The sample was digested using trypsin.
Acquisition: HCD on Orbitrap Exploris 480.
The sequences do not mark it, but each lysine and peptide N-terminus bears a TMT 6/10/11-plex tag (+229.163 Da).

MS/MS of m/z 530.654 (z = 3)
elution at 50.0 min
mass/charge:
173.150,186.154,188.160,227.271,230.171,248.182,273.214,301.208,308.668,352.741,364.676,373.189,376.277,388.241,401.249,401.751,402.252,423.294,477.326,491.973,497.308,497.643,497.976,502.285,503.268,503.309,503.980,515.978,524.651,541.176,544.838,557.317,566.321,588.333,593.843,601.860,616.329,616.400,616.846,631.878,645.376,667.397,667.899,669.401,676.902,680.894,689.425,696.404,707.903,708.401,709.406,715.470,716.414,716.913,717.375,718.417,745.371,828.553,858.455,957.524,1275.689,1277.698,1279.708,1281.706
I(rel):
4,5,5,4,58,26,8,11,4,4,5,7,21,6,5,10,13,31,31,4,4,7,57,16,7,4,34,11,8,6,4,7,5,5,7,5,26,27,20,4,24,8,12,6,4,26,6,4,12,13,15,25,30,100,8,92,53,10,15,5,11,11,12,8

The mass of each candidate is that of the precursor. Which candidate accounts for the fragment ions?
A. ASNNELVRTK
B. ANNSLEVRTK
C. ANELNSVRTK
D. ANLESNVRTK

ASNNELVRTK, candidate A. The counts of b and y ions that match are 14 for A, 8 for B, 7 for C and 7 for D.

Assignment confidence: 99%
Fragment assignments:
  376.277 y1
  477.326 y2
  423.294 y5^2
  544.838 y7^2
  601.860 y8^2
  645.376 y9^2
  301.208 b1
  388.241 b2
  502.285 b3
  616.329 b4
  745.371 b5
  858.455 b6
  957.524 b7
  557.317 b8^2
  616.400 y3-NH3
  715.470 y4-NH3
  828.553 y5-NH3
  273.214 a1
  588.333 a4
  717.375 a5
  524.651 parent-H2O^3
  230.171 intact tag